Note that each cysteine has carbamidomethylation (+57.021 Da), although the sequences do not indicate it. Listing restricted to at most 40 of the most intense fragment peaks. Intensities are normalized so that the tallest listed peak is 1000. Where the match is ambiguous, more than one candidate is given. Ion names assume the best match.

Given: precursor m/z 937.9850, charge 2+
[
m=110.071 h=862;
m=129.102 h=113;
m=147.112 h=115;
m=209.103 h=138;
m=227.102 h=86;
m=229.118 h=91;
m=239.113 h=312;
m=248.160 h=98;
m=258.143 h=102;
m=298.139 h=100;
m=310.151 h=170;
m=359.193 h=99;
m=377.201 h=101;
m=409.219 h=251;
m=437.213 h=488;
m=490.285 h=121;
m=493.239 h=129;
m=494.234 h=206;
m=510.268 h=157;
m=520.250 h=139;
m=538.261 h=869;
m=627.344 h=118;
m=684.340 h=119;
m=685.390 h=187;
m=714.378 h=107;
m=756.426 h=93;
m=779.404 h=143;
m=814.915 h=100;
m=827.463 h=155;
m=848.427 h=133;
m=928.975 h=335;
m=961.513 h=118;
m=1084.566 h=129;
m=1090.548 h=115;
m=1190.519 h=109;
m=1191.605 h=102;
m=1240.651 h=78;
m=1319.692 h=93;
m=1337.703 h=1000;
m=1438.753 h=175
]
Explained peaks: {"147.112": "y1+", "248.160": "y2+", "377.201": "y3+", "490.285": "y4+", "627.344": "y5+", "714.378": "y6+", "827.463": "y7+", "1084.566": "y10+", "1240.651": "y12+", "1337.703": "y13+", "1438.753": "y14+", "229.118": "b2+", "437.213": "b4+", "538.261": "b5+", "129.102": "y1-H2O+", "359.193": "y3-H2O+", "1319.692": "y13-H2O+", "779.404": "y15-H2O++", "814.915": "y16-H2O++", "520.250": "b5-H2O+", "684.340": "b14-H2O++", "409.219": "a4+", "510.268": "a5+", "928.975": "precursor-H2O++", "209.103": "internal AH", "239.113": "internal HT", "310.151": "internal AHT", "110.071": "immonium H"}
Putative peptide: DIAHTPGVAADLSHIETK (confident, 99%)
Modifications: none
Elemental formula: C81H131N23O28
Theoretical neutral mass: 1873.9534 Da
Source protein: Malate dehydrogenase, mitochondrial (MDH2, P40926)
Location: 57-74
Taxon: Homo sapiens

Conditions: The material is from Homo sapiens. Fragmentation method: HCD.